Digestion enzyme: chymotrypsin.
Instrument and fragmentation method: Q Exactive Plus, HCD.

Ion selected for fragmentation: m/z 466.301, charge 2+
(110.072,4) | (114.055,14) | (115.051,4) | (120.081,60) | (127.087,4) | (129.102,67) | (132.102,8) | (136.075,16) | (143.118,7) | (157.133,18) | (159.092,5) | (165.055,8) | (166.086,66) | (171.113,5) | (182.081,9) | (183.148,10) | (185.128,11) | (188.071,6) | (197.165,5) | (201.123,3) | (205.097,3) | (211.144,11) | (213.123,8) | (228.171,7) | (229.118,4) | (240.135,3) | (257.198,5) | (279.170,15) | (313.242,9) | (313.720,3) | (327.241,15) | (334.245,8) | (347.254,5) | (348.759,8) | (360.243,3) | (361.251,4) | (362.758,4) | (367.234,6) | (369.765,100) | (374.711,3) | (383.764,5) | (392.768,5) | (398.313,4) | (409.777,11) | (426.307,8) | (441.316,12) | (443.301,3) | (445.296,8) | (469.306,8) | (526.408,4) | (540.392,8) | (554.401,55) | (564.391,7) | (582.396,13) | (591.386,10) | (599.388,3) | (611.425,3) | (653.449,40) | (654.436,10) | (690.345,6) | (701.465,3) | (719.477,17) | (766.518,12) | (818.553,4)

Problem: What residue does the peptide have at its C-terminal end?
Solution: That is phenylalanine (F).

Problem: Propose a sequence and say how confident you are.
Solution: {"(ac)-AVKKIAIF": "secure"}

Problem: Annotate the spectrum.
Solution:
ion	m/z
b1+	114.055
imm(F)	120.081
y1+	166.086
a2+	185.128
b2+	213.123
y2+	279.170
y6++	360.243
b7++	383.764
y7++	409.777
internal KIAI	426.307
a4+	441.316
b4+	469.306
a5+	554.401
b5-H2O+	564.391
b5+	582.396
y5+	591.386
y6+	719.477
b7+	766.518
y7+	818.553